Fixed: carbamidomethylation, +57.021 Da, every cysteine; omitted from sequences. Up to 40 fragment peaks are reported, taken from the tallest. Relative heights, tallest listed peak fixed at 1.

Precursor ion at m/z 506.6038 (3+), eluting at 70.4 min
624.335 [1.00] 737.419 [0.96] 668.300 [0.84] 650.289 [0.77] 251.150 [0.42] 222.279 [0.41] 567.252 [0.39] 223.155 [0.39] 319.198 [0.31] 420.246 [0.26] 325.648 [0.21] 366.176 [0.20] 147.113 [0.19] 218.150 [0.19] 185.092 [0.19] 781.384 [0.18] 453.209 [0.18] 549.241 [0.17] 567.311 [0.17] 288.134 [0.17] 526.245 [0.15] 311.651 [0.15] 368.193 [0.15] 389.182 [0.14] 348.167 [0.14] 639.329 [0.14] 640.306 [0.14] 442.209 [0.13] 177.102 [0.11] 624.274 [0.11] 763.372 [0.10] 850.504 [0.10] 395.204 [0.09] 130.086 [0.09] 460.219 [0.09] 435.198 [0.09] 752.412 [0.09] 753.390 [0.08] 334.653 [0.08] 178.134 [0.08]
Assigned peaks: 624.335 [y6] | 737.419 [y7] | 668.300 [b6] | 650.289 [b6-H2O] | 251.150 [b2] | 567.252 [b5] | 223.155 [a2] | 319.198 [y3] | 420.246 [y4] | 325.648 [b6-H2O++] | 366.176 [b3] | 147.113 [y1] | 218.150 [y2] | 781.384 [b7] | 453.209 [b4] | 549.241 [b5-H2O] | 567.311 [y5] | 348.167 [b3-H2O] | 640.306 [a6] | 763.372 [b7-H2O] | 850.504 [y8] | 130.086 [y1-NH3] | 435.198 [b4-H2O] | 753.390 [a7] | 334.653 [b6++]
Best hit: HIDSNTLLGFTTAK (99%)
PTMs: none | Molecular formula: C67H108N18O22 | Calculated mass: 1516.7886 Da | Intensity explained: 78% | Bond coverage: 12 of 13 | Source protein: Adipocyte plasma membrane-associated protein (KK1_034837, A0A151RMC9) | Protein's organism: Cajanus cajan | Stretches of unproven order: H1-I2

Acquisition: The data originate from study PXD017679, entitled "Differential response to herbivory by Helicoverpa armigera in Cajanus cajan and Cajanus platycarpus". The sample under study is from Cajanus cajan. The sample: material: leaf. Proteins were digested with trypsin. The instrument in this experiment was Q Exactive HF.